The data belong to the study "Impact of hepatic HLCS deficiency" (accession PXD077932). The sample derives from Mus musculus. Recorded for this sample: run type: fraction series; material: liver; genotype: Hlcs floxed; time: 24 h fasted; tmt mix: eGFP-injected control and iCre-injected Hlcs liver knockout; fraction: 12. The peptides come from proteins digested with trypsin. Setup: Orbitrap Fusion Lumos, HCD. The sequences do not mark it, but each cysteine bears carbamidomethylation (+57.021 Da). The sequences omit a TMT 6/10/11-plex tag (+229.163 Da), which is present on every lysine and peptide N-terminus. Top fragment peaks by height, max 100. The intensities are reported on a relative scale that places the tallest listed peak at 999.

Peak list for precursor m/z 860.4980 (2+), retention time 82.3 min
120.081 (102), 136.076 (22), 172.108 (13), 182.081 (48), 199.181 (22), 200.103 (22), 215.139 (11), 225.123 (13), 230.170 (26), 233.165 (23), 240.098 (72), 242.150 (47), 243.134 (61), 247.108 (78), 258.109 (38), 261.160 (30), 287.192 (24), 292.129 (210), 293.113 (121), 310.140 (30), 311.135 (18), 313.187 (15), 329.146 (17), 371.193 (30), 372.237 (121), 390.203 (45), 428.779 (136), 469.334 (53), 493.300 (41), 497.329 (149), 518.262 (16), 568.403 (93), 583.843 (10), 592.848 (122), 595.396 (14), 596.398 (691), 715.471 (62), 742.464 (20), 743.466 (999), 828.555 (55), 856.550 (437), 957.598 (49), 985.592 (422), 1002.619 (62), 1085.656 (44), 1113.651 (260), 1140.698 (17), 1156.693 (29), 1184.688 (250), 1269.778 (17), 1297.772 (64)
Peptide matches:
* GPLVFLEQALIQY (near certain, 99%)
Modifications: only the fixed ones; Formula: C80[13C]4H131N16[15N]O21; Theoretical neutral mass: 1718.9810 Da; Mass error: +0.3 ppm; Backbone bonds with an ion: 11 of 12; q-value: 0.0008; From protein: Serine--tRNA ligase, cytoplasmic (Sars1, P26638); Protein positions: 198-210; Specificity: one end was not made by the enzyme; Residues the ladder does not order: P2-L3
Interpreted peaks: {"182.08": "y(1)", "310.14": "y(2)", "287.19": "b(1)", "497.33": "b(3)", "596.40": "b(4)", "743.47": "b(5)", "856.55": "b(6)", "985.59": "b(7)", "1113.65": "b(8)", "1184.69": "b(9)", "1297.77": "b(10)", "292.13": "y(2)-H2O", "293.11": "y(2)-NH3", "469.33": "a(3)", "568.40": "a(4)", "715.47": "a(5)", "828.56": "a(6)", "957.60": "a(7)", "1085.66": "a(8)", "1156.69": "a(9)", "1269.78": "a(10)", "172.11": "int. QA-CO", "200.10": "int. QA", "215.14": "int. LE-CO", "225.12": "int. LE-H2O", "233.17": "int. FL-CO", "240.10": "int. EQ-H2O", "242.15": "int. IQ", "243.13": "int. LE", "258.11": "int. EQ", "261.16": "int. FL", "311.14": "int. EQA-H2O", "313.19": "int. QAL", "329.15": "int. EQA", "371.19": "int. LEQ", "390.20": "int. FLE", "518.26": "int. FLEQ", "120.08": "immonium F", "136.08": "immonium Y", "230.17": "whole tag"}